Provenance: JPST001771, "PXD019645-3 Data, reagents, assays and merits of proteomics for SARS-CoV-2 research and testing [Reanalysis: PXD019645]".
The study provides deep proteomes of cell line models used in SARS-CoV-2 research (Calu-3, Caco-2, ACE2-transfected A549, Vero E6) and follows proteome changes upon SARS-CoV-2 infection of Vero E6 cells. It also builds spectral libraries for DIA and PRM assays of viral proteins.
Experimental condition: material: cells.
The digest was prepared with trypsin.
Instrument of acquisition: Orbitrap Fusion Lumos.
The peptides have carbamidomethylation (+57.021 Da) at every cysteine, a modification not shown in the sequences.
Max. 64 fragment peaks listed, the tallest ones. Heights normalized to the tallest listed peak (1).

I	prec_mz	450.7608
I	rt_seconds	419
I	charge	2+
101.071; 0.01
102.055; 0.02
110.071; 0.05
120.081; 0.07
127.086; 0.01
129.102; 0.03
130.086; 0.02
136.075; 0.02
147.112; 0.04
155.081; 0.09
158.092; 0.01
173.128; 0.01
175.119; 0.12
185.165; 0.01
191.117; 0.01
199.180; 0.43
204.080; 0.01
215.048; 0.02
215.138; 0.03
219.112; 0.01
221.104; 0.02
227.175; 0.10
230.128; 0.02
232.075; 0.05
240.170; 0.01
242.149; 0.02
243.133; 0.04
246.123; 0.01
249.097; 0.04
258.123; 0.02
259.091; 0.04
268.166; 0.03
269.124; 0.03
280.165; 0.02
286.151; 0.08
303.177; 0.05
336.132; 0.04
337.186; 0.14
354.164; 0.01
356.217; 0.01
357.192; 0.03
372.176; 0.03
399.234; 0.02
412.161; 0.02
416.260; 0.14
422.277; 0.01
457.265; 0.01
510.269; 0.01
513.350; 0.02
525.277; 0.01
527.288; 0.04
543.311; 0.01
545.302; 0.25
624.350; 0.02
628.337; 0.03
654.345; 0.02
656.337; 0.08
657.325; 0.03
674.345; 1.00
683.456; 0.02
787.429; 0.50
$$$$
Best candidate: LLEELQR
Confidence in the match: 85%
Could also be: LIEELQR 10%
Mass alone cannot separate the I and L versions.
Mods: none
Elemental formula: C39H69N11O13
Error: -0.6 ppm
Backbone bonds with an ion: 6 of 6
Peak annotations for the first candidate: Q immonium (101.071); E immonium (102.055); y1-NH3 (158.092); y1 (175.119); a2 (199.180); LE-CO internal (215.138); b2 (227.175); LQ internal (242.149); LE internal (243.133); EE internal (259.091); y2-NH3 (286.151); y2 (303.177); LEE-H2O internal (354.164); b3 (356.217); LEE internal (372.176); y3-NH3 (399.234); y3 (416.260); y4-H2O (527.288); y4 (545.302); y5-H2O (656.337); y5-NH3 (657.325); y5 (674.345); y6 (787.429)